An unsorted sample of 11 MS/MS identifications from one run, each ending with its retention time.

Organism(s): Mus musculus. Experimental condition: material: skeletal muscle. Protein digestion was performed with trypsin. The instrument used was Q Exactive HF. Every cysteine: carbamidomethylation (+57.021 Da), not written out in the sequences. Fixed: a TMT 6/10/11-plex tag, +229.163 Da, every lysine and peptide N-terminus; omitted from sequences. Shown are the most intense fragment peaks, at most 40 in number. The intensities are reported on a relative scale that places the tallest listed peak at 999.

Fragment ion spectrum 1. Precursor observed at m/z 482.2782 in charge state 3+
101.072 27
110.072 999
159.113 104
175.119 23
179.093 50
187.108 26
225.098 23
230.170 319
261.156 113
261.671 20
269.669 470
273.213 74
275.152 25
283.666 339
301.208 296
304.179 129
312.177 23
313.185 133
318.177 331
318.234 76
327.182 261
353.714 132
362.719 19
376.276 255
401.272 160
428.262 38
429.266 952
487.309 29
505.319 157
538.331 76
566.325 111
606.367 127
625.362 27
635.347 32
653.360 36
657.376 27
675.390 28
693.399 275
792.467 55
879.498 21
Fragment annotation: 101.072: imm(Q), 110.072: imm(H), 159.113: internal-SV-CO, 187.108: internal-SV, 225.098: internal-HS, 230.170: cleaved tag, 273.213: a1, 275.152: b3-NH3²⁺, 283.666: b3²⁺, 301.208: b1, 318.177: b4-H2O²⁺, 327.182: b4²⁺, 376.276: y1, 401.272: a2, 429.266: b2, 487.309: y2-H2O, 505.319: y2, 538.331: a3, 566.325: b3, 606.367: y3, 625.362: a4, 635.347: b4-H2O, 653.360: b4, 675.390: y4-H2O, 693.399: y4, 792.467: y5, 879.498: y6
Proposed sequence: AQHSVSTEK
Assignment confidence: 99%
Other contenders: none close
RT: 21.1 min

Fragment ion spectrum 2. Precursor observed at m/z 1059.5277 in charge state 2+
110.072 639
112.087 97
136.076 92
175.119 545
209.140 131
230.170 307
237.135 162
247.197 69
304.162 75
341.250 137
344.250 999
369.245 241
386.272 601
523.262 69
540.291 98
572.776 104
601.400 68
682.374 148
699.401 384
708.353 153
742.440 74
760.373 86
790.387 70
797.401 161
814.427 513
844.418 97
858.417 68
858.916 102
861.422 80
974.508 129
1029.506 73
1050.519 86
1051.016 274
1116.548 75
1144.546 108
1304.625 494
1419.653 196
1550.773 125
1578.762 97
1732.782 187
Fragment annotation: 110.072: imm(H), 112.087: imm(R-NH3), 136.076: imm(Y), 175.119: y1, 209.140: internal-HV-CO, 230.170: cleaved tag, 237.135: internal-HV, 304.162: y2, 386.272: b1, 523.262: y4-NH3, 540.291: y4, 572.776: b9²⁺, 682.374: b4-NH3, 699.401: b4, 708.353: b12²⁺, 760.373: y6, 797.401: b5-NH3, 814.427: b5, 858.417: b14²⁺, 858.916: b14²⁺ isotope, 861.422: y7, 974.508: y8, 1050.519: precursor-H2O²⁺, 1051.016: precursor-NH3²⁺, 1116.548: a9, 1144.546: b9, 1304.625: y12, 1419.653: y13, 1550.773: a13, 1578.762: b13, 1732.782: y16
Proposed sequence: RPTDDGGSEITGYHVER
Assignment confidence: 99%
Other contenders: none close
RT: 24.8 min

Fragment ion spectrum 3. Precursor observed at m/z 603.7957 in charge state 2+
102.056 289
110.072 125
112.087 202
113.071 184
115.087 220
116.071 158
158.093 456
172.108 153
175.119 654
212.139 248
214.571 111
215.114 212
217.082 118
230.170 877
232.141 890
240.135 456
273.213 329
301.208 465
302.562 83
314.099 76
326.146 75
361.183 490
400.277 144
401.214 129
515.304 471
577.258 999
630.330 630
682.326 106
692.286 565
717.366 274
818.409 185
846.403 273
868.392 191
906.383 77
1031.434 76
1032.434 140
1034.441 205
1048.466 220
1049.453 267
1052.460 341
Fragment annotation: 102.056: imm(E), 112.087: imm(R-NH3), 158.093: y1-NH3, 175.119: y1, 215.114: y2-NH3, 217.082: internal-SE, 230.170: cleaved tag, 232.141: y2, 273.213: a1, 301.208: b1, 361.183: y3, 400.277: b2, 515.304: b3, 577.258: y5, 630.330: b4, 692.286: y6, 717.366: b5, 818.409: a6, 846.403: b6, 906.383: y8
Proposed sequence: AVDDSEEGR
Assignment confidence: 99%
Other contenders: none close
RT: 18.0 min

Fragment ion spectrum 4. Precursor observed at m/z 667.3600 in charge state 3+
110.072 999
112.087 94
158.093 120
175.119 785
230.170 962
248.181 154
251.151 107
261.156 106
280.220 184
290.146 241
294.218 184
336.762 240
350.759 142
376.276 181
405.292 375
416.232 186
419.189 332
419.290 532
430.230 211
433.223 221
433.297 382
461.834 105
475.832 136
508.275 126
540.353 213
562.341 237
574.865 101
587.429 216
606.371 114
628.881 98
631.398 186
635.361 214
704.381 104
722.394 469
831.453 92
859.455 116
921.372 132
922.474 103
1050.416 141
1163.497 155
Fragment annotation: 110.072: imm(H), 112.087: imm(R-NH3), 158.093: y1-NH3, 175.119: y1, 230.170: cleaved tag, 251.151: internal-IH, 290.146: y2, 294.218: b1²⁺, 350.759: b2²⁺, 419.189: y3, 419.290: b3²⁺, 475.832: b4²⁺, 540.353: b5²⁺, 587.429: b1, 921.372: y7, 1050.416: y8, 1163.497: y9
Proposed sequence: KIHLECQVDEDR
Assignment confidence: 99%
Other contenders: none close
RT: 31.3 min

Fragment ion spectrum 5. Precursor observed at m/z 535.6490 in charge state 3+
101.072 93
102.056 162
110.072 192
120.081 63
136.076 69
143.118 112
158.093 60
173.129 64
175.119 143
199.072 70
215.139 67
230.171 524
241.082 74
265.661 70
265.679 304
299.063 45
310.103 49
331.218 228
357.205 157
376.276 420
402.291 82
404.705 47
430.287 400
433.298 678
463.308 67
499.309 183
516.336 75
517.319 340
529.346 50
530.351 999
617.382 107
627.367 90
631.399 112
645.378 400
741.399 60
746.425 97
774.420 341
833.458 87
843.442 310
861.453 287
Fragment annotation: 101.072: imm(Q), 102.056: imm(E), 215.139: internal-LT, 230.171: cleaved tag, 265.679: y3²⁺, 331.218: b1, 376.276: y1, 402.291: a2, 430.287: b2, 433.298: y2, 499.309: b3-H2O, 517.319: b3, 530.351: y3, 617.382: a4, 627.367: b4-H2O, 631.399: y4, 645.378: b4, 746.425: a5, 774.420: b5, 833.458: a6, 843.442: b6-H2O, 861.453: b6
Proposed sequence: TVSQESLTPGK
Assignment confidence: 99%
Other contenders: none close
RT: 37.6 min

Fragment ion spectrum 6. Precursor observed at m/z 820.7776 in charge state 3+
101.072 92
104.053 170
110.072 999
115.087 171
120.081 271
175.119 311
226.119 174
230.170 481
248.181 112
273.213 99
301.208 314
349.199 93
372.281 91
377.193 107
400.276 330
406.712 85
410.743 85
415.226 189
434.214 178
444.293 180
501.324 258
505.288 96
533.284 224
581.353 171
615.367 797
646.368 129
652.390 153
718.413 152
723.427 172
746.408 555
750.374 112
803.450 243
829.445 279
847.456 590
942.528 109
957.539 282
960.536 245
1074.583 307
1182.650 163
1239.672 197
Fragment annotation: 101.072: imm(Q), 104.053: imm(M), 110.072: imm(H), 120.081: imm(F), 175.119: y1, 226.119: internal-PQ, 230.170: cleaved tag, 273.213: a1, 301.208: b1, 372.281: a2, 377.193: internal-HPAA, 400.276: b2, 410.743: y8²⁺, 434.214: internal-QHPA, 444.293: y4, 501.324: b3, 533.284: internal-PAAHGV, 581.353: y5, 615.367: b4, 652.390: y6, 718.413: a5, 723.427: y7, 746.408: b5, 803.450: y8-NH3, 829.445: b6-H2O, 847.456: b6, 942.528: b7-H2O, 957.539: y9, 960.536: b7, 1074.583: b8, 1182.650: y11, 1239.672: y12
Proposed sequence: AVTNMTLNFGPQHPAAHGVLR
Assignment confidence: 99%
Other contenders: none close
RT: 51.1 min

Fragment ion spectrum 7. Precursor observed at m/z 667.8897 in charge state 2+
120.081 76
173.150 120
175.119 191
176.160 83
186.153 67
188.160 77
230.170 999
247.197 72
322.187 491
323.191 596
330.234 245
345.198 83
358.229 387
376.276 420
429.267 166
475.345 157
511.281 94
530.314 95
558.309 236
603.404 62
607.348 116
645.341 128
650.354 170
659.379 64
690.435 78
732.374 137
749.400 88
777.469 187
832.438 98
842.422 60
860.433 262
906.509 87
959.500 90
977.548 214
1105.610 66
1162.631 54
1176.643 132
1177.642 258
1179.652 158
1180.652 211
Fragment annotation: 230.170: cleaved tag, 330.234: a1, 358.229: b1, 376.276: y1, 429.267: b2, 475.345: y2, 530.314: a3, 558.309: b3, 603.404: y3, 645.341: b4, 659.379: precursor-NH3²⁺, 690.435: y4, 732.374: b5, 777.469: y5, 832.438: a6, 842.422: b6-H2O, 860.433: b6, 906.509: y6, 959.500: b7, 977.548: y7
Proposed sequence: QAESSQVK
Assignment confidence: 99%
Other contenders: none close
RT: 22.7 min

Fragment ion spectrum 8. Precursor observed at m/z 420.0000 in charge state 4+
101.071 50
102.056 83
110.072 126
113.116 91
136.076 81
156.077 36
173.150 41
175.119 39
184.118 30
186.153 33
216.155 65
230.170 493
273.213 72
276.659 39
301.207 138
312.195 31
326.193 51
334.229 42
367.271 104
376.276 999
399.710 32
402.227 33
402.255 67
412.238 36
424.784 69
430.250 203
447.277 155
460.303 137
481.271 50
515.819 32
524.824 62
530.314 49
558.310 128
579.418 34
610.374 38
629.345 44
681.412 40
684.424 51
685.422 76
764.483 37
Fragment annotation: 101.071: imm(Q), 102.056: imm(E), 230.170: cleaved tag, 273.213: a1, 301.207: b1, 367.271: y2²⁺, 376.276: y1, 402.255: a2, 412.238: b2-H2O, 424.784: y3²⁺, 430.250: b2, 460.303: y4²⁺, 515.819: y5-H2O²⁺, 524.824: y5²⁺, 530.314: a3, 558.310: b3, 629.345: b4
Proposed sequence: AEQAEADKK
Assignment confidence: 99%
Other contenders: none close
RT: 25.1 min

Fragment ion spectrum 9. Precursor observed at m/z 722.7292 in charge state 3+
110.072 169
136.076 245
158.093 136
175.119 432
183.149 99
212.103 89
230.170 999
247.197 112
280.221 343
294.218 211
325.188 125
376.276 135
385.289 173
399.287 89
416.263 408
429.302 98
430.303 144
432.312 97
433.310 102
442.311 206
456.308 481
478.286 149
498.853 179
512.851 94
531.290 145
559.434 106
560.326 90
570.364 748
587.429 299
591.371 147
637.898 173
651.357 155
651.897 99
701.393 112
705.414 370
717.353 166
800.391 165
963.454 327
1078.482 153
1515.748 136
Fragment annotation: 136.076: imm(Y), 158.093: y1-NH3, 175.119: y1, 230.170: cleaved tag, 294.218: b1²⁺, 325.188: internal-PLN, 399.287: b3²⁺, 416.263: y3, 456.308: b4²⁺, 512.851: b5²⁺, 531.290: y4, 559.434: a1, 570.364: b6²⁺, 587.429: b1, 651.897: b7²⁺, 701.393: precursor-CH4SO³⁺, 717.353: y6, 800.391: y7-CH4SO, 963.454: y8-CH4SO, 1078.482: y9-CH4SO, 1515.748: y13-CH4SO
Proposed sequence: KPLNIDYM[Oxidation]GEDQLR
Assignment confidence: 99%
Other contenders: none close
RT: 50.2 min

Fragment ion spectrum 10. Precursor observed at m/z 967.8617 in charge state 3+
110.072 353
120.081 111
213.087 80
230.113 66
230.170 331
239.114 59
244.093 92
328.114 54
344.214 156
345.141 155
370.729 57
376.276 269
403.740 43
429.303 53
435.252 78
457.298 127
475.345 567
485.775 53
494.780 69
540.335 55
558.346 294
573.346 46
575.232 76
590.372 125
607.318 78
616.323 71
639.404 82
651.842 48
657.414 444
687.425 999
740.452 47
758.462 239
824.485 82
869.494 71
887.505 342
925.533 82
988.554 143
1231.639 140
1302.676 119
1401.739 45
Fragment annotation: 110.072: imm(H), 120.081: imm(F), 213.087: internal-PD, 230.113: internal-TQ, 230.170: cleaved tag, 239.114: internal-TH, 244.093: internal-QD, 344.214: b1, 345.141: internal-TQD, 376.276: y1, 403.740: y5-H2O²⁺, 429.303: a2, 457.298: b2, 475.345: y2, 540.335: b3-H2O, 558.346: b3, 573.346: y3-NH3, 590.372: y3, 639.404: b4-H2O, 657.414: b4, 687.425: y4, 740.452: b5-H2O, 758.462: b5, 824.485: y5, 869.494: b6-H2O, 887.505: b6, 925.533: y6, 988.554: b7, 1231.639: b9, 1302.676: b10, 1401.739: b11
Proposed sequence: NLTVTETQDAVFSVELTHPDVK
Assignment confidence: 99%
Other contenders: none close
RT: 76.5 min

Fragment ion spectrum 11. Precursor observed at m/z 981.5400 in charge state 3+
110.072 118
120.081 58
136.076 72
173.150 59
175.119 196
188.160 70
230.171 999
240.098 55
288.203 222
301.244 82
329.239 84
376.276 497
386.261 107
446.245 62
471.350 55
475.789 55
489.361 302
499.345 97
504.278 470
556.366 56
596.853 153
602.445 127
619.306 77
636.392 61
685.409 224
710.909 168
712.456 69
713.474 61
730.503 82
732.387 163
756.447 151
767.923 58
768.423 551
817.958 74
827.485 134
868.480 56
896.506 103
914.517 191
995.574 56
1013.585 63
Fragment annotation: 120.081: imm(F), 230.171: cleaved tag, 376.276: y1, 446.245: b2, 471.350: y2-H2O, 475.789: b4²⁺, 489.361: y2, 596.853: b6²⁺, 602.445: y3, 710.909: b8²⁺, 713.474: y4-NH3, 730.503: y4, 768.423: b9²⁺, 817.958: b10²⁺, 868.480: b11²⁺
Proposed sequence: SEFKLELDDVTSNM[Oxidation]EQIIK
Assignment confidence: 99%
Other contenders: none close
RT: 75.0 min